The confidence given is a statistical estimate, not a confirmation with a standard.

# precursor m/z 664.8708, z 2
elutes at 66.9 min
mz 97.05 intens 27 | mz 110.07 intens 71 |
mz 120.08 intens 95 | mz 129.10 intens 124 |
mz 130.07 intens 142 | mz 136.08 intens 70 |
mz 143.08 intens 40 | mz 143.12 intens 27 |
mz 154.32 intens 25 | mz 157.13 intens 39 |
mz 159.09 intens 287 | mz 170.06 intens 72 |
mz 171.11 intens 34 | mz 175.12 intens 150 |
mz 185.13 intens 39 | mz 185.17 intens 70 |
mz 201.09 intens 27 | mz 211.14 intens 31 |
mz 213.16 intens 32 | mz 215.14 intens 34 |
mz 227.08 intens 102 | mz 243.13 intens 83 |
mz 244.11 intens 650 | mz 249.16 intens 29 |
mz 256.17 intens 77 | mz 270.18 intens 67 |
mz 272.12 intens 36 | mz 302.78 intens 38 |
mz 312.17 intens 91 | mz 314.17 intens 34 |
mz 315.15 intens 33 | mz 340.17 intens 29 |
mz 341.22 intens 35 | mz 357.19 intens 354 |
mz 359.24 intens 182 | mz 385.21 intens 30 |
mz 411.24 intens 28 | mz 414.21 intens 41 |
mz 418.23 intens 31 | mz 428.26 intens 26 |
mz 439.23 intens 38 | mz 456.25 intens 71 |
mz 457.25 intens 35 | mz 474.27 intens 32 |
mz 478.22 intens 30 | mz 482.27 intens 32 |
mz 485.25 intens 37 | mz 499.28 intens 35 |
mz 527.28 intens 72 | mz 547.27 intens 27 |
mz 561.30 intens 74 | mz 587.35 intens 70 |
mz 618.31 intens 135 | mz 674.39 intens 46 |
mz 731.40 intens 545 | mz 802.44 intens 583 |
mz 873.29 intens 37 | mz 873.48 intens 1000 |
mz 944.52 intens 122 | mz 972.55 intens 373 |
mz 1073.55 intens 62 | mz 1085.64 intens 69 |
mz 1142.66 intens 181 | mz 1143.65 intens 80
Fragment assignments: y1 +R 175.12, y3 +LA 359.24, y4 +D 474.27, y5 +S 561.30, y6 +L 674.39, y7 +G 731.40, y8 +A 802.44, y9 +A 873.48, y10 +V 972.55, y11 +L 1085.64, y12 +G 1142.66, b2 +WG 244.11, b3 +L 357.19, y4-NH3 457.25, internal AA 143.08, internal GL-CO 143.12, internal LA-CO 157.13, internal GL 171.11, internal LA 185.13, internal LV-CO 185.17, internal LV 213.16, internal GLV 270.18, internal GLVA 341.22, imm W 159.09
Call: WGLVAAGLSDLAR
Certainty: 99%
Chemical formula: C60H97N17O17; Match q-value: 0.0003; Protein match: Mitochondrial pyruvate carrier (Mpc2a, Q9VHB1); Position in protein: 69-81; Taxon: Drosophila melanogaster; Neutral mass: 1327.727 Da

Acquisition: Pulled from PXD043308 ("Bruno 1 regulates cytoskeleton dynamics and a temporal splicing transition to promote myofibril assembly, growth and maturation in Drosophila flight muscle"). The specimen is from Drosophila melanogaster. Experimental condition: material: flight muscle. Digestion of the proteins employed trypsin. Fragmentation was carried out by HCD, with Q Exactive HF as the instrument.